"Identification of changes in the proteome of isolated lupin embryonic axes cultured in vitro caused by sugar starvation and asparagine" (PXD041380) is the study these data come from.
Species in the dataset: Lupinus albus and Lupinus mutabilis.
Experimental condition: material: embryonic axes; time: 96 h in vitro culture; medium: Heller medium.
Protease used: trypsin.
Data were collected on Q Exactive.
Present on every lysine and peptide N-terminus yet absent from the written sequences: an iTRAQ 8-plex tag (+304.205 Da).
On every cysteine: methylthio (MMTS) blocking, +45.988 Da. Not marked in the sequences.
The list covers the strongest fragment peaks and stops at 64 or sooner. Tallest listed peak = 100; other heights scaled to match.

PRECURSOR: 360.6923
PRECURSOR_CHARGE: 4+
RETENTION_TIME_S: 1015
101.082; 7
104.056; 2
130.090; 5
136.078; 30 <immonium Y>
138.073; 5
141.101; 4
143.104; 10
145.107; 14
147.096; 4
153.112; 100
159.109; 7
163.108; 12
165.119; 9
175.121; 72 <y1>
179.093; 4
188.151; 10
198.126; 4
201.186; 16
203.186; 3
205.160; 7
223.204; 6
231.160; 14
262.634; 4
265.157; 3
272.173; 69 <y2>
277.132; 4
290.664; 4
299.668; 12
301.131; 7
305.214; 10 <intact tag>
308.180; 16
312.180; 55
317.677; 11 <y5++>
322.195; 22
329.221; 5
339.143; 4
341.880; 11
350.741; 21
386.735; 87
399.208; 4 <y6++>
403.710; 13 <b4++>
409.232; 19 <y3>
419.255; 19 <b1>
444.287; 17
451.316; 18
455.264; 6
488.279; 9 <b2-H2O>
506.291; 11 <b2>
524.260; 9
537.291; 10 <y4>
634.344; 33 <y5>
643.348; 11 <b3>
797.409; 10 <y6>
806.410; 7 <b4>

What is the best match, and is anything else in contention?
{"NSHYPQHPR": 0.99}

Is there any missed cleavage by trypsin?
None.

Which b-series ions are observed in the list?
b1, b2, b3 and b4.

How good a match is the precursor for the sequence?
Taking 360.6916 as the calculated m/z, the error equals +2.0 ppm.